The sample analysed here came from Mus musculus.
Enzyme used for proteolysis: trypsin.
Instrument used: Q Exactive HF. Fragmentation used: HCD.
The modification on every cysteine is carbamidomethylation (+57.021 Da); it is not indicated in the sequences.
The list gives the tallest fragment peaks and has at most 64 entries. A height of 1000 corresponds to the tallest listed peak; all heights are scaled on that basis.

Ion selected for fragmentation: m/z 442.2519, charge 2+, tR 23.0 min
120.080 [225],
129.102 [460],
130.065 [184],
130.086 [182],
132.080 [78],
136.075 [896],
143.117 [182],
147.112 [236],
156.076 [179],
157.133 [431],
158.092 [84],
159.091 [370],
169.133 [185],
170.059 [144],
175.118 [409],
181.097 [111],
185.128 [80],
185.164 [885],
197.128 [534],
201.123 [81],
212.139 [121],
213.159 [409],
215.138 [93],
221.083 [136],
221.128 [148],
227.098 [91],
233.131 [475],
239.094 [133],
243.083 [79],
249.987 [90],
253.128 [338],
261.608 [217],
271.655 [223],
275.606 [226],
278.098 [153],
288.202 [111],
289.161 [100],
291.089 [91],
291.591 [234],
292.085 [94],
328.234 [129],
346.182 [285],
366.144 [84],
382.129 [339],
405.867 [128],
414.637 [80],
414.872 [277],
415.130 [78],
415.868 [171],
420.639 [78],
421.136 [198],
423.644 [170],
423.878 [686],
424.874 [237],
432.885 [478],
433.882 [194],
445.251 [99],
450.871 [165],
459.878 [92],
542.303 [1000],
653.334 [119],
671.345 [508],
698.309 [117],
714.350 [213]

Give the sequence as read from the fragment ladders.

The precursor m/z of 442.2519 at charge 2+ translates to a neutral mass of 882.489 Da.

y series from the C-terminal end, starting value H2O + H+ (19.018):
y1 175.118: +156.100 = R
y2 289.161: +114.043 = N
y3 346.182: +57.021 = G
y4 445.251: +99.069 = V
y5 542.303: +97.052 = P
y6 671.345: +129.042 = E
Interval from the last y ion to the full peptide (MH+): 212.15 = a mass that would fit L/I + V

These singly charged ions give only part of the sequence: (212.15 Da)EPVGNR.

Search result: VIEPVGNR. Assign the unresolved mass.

212.15 = VI (calculated 212.152)
The peptide's calculated mass is 882.492 Da.

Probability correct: 99%
Fragment annotation:
* 158.09 = y1-NH3
* 175.12 = y1
* 185.16 = a2
* 213.16 = b2
* 271.66 = y5 2+
* 289.16 = y2
* 346.18 = y3
* 445.25 = y4
* 542.30 = y5
* 653.33 = y6-H2O
* 671.35 = y6